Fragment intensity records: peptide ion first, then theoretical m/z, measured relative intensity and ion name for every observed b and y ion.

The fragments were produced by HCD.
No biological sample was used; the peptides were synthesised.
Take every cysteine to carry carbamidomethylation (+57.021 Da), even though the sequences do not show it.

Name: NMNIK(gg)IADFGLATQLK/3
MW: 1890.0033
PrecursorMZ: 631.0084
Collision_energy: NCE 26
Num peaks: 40
147.113 70 y(1)
246.091 420 b(2)
260.197 60 y(2)
337.216 40 y(6)++
358.181 20 b(5)++
360.134 210 b(3)
365.727 20 y(7)++
388.255 60 y(3)
414.723 30 b(6)++
439.261 140 y(8)++
450.242 30 b(7)++
473.218 230 b(4)
489.303 330 y(4)
496.774 20 y(9)++
507.755 80 b(8)++
532.293 10 y(10)++
560.340 759 y(5)
581.290 40 b(9)++
588.835 30 y(11)++
609.800 70 b(10)++
666.342 50 b(11)++
673.424 320 y(6)
701.861 20 b(12)++
709.904 480 y(12)++
715.356 130 b(5)
730.446 999 y(7)
752.385 20 b(13)++
766.446 250 y(13)++
823.467 559 y(14)++
828.440 110 b(6)
877.514 320 y(8)
888.987 60 y(15)++
899.477 70 b(7)
992.541 380 y(9)
1014.504 140 b(8)
1063.578 290 y(10)
1161.572 30 b(9)
1176.662 140 y(11)
1218.594 70 b(10)
1418.800 20 y(12)

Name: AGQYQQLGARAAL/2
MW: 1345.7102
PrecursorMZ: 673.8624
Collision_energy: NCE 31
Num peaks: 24
129.066 140 b(2)
132.102 30 y(1)
203.139 40 y(2)
257.124 679 b(3)
274.176 20 y(3)
420.188 310 b(4)
430.277 190 y(4)
501.314 160 y(5)
537.278 140 b(10)++
545.804 40 y(10)++
548.246 120 b(5)
558.336 999 y(6)
572.797 100 b(11)++
608.315 60 b(12)++
609.833 30 y(11)++
671.420 599 y(7)
676.305 90 b(6)
789.389 80 b(7)
799.478 679 y(8)
917.448 20 b(9)
927.537 490 y(9)
1073.549 90 b(10)
1090.600 420 y(10)
1144.586 10 b(11)

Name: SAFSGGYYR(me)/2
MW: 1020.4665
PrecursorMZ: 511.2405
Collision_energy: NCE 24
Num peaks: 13
159.076 240 b(2)
189.135 60 y(1)
306.145 220 b(3)
352.198 50 y(2)
358.672 20 y(6)++
393.177 110 b(4)
432.206 589 y(7)++
467.725 10 y(8)++
515.261 50 y(3)
572.283 150 y(4)
629.304 949 y(5)
716.336 999 y(6)
863.405 500 y(7)

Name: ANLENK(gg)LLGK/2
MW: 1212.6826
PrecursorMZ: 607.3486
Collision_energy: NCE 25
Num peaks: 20
147.113 130 y(1)
186.087 819 b(2)
204.134 999 y(2)
299.171 320 b(3)
317.218 480 y(3)
428.214 160 b(4)
430.302 260 y(4)
458.267 20 y(7)++
514.809 879 y(8)++
542.257 40 b(5)
571.830 380 y(9)++
672.440 180 y(5)
784.395 120 b(6)
786.483 739 y(6)
897.479 250 b(7)
915.526 969 y(7)
1010.563 450 b(8)
1028.610 579 y(8)
1067.584 70 b(9)
1142.653 10 y(9)

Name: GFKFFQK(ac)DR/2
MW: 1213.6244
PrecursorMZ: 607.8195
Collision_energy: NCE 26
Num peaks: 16
175.119 160 y(1)
205.097 100 b(2)
290.146 40 y(2)
333.192 100 b(3)
460.251 80 y(3)
463.250 10 b(7)++
480.261 300 b(4)
505.775 729 y(7)++
579.309 80 y(8)++
588.310 230 y(4)
627.329 100 b(5)
735.378 689 y(5)
755.388 40 b(6)
882.447 999 y(6)
1010.542 120 y(7)
1040.520 90 b(8)

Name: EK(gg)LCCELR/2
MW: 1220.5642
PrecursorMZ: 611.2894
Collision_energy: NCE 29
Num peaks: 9
175.119 170 y(1)
288.203 180 y(2)
372.188 100 b(2)
417.246 100 y(3)
485.272 60 b(3)
546.768 70 y(7)++
577.276 210 y(4)
737.307 789 y(5)
850.391 999 y(6)

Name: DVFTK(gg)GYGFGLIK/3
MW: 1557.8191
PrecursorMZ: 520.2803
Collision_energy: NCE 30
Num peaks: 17
147.113 300 y(1)
215.103 549 b(2)
260.197 190 y(2)
289.189 20 y(5)++
362.171 60 b(3)
373.281 30 y(3)
430.302 260 y(4)
463.219 100 b(4)
548.811 539 y(9)++
577.371 140 y(5)
599.335 549 y(10)++
634.392 629 y(6)
672.869 789 y(11)++
797.456 200 y(7)
854.477 999 y(8)
1096.615 210 y(9)
1197.663 40 y(10)

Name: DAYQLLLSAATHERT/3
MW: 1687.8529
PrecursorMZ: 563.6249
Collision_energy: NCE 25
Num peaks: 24
120.066 20 y(1)
187.071 190 b(2)
276.167 20 y(2)
350.135 160 b(3)
357.680 20 y(6)++
393.199 50 y(7)++
405.209 70 y(3)
436.715 200 y(8)++
478.193 110 b(4)
493.257 370 y(9)++
542.268 40 y(4)
549.799 629 y(10)++
591.277 90 b(5)
606.341 999 y(11)++
643.316 60 y(5)
670.370 689 y(12)++
704.361 30 b(6)
714.353 50 y(6)
751.902 569 y(13)++
785.405 70 b(14)++
787.420 10 y(14)++
872.422 120 y(8)
985.506 70 y(9)
1098.590 30 y(10)

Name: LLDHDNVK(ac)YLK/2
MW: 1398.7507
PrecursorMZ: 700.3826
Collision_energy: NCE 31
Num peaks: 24
147.113 440 y(1)
227.175 130 b(2)
260.197 340 y(2)
342.202 70 b(3)
423.260 350 y(3)
479.261 100 b(4)
489.256 130 b(8)++
529.785 899 y(8)++
570.788 20 b(9)++
587.299 999 y(9)++
593.366 260 y(4)
594.288 110 b(5)
643.841 430 y(10)++
692.434 70 y(5)
708.331 140 b(6)
806.477 240 y(6)
807.400 330 b(7)
921.504 559 y(7)
977.505 569 b(8)
1058.563 240 y(8)
1140.568 360 b(9)
1173.590 470 y(9)
1253.652 130 b(10)
1286.674 30 y(10)

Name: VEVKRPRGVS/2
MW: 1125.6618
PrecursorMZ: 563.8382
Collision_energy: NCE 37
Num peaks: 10
106.050 140 y(1)
229.118 889 b(2)
400.248 90 y(7)++
433.272 230 b(7)++
449.783 999 y(8)++
461.783 150 b(8)++
511.317 290 b(9)++
514.304 170 y(9)++
515.294 759 y(5)
612.383 160 b(5)